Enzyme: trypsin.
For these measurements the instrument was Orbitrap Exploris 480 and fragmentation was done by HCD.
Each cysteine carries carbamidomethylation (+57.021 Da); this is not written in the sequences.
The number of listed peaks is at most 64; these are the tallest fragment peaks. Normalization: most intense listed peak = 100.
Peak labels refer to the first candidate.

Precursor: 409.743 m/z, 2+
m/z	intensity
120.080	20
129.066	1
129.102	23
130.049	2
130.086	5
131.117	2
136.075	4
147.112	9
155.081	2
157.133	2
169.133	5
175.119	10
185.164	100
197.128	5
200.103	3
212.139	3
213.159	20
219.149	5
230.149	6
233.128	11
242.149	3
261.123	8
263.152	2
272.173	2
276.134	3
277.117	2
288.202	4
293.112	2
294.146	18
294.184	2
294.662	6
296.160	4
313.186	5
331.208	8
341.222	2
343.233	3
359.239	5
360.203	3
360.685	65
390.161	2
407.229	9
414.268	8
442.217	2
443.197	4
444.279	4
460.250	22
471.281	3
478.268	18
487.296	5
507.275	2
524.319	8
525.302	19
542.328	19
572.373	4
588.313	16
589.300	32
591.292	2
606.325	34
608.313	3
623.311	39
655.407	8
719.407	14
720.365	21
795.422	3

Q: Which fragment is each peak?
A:
ion	m/z
a2	185.16
y5	606.33
y5-NH3	589.30
y1-H2O	129.10
b2	213.16
y5-CH4SO	542.33
y4	478.27
y2	294.15
y6	719.41
y3	407.23
y1	147.11
y4-CH4SO	414.27
y6-CH4SO	655.41
y2-CH4SO	230.15
y1-NH3	130.09
internal IQA	313.19
y2-H2O	276.13
y3-CH4SO	343.23
y6²⁺	360.20
y2-NH3	277.12

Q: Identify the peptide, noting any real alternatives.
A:
- VIQALM(+15.99)K 99%